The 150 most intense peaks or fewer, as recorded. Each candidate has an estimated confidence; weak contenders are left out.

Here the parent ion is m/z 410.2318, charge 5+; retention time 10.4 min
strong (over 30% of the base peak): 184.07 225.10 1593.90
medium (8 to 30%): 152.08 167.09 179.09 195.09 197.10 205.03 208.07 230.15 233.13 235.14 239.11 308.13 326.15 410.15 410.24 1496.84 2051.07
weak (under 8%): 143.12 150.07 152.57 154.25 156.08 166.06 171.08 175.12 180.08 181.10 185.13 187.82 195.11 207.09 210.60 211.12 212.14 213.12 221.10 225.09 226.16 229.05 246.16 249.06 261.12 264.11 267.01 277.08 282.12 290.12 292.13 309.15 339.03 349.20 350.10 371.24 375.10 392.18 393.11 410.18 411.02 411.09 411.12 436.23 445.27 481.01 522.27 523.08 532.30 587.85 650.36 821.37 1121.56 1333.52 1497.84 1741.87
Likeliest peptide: SHTKPYVRSKGRKFERA (prob. 99%)
Mods: none
Formula: C90H147N31O24
Theoretical neutral mass: 2046.1235 Da
Matched intensity: 48%
Cleavages seen: 8 of 16
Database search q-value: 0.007
From protein: Large ribosomal subunit protein eL18 (RPL18, Q07020)
Taxon: Homo sapiens
Ion assignments:
225.10 → b2
1593.90 → y13
197.10 → a2
326.15 → b3
1496.84 → y12
230.15 → internal TK
239.11 → internal HT
308.13 → b3-H2O
233.13 → internal PY-CO
207.09 → b2-H2O
1497.84 → y12 isotope
212.14 → internal TK-H2O
226.16 → internal KP
650.36 → y5
436.23 → b4-H2O
522.27 → y4
261.12 → internal PY
246.16 → y2
445.27 → y11+++
221.10 → internal HT-H2O
211.12 → internal HT-CO

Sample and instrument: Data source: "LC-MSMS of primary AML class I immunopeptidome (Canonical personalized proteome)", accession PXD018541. The sample originates from Homo sapiens. Sample conditions: material: leukemic blasts; clinical group: acute myeloid leukemia; extract: MHC class I peptides. These peptides were analyzed without prior protease digestion. The measurements were made on Q Exactive HF.